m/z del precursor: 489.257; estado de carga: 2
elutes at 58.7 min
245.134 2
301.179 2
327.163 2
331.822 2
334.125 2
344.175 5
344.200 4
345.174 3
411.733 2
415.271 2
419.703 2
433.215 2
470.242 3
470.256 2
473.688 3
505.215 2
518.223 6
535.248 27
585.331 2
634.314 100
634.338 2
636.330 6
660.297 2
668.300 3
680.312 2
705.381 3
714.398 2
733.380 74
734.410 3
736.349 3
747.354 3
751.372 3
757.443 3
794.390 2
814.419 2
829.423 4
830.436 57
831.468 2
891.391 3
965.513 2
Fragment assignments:
  535.25 y_3 +C(+71.04)WR
  634.31 y_4 +V
  733.38 y_5 +V
  830.44 y_6 +P
  344.20 b_3 +FPV
  344.18 y_2-NH3
  518.22 y_3-NH3
  470.24 int(PVVC(+71.04))
First choice: FPVVC(+71.04)WR
Probability: 99%
Mods: propionamide on C5
Elemental formula: C47H68N12O9S
Bonds covered: 4 of 6
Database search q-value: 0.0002
Source protein: Myotubularin-related protein 5 (SBF1, O95248)

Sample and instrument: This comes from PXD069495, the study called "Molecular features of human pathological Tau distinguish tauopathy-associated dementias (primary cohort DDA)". Species sampled: Homo sapiens. Recorded for this sample: material: cerebral cortex; clinical group: chronic traumatic encephalopathy; extract: sarkosyl-insoluble fraction. Proteins were proteolysed with trypsin. The measurements were made on timsTOF Pro.